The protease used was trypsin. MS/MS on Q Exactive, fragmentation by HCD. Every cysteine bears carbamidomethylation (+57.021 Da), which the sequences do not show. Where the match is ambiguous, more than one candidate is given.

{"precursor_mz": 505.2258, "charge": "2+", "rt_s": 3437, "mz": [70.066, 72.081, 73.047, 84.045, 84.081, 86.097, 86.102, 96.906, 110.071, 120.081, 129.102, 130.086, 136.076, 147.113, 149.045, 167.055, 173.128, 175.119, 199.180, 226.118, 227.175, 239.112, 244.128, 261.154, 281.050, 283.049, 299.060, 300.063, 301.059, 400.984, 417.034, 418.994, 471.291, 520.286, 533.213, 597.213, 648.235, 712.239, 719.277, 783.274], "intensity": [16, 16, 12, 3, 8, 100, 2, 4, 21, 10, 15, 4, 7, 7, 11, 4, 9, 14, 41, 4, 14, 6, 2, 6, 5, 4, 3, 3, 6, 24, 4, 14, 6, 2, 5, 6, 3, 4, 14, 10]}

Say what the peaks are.
imm(L/I) 86.097, y1 175.119, a2 199.180, b2 227.175, y4-CH4SO 533.213, y4 597.213, y5-CH4SO 648.235, y5 712.239, y6-CH4SO 719.277, y6 783.274

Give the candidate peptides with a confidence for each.
ILADCM(+15.99)DR, very high

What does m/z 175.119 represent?
Ion: y1. m/z: 175.119. Corresponds to the last residue (R), charge 1+.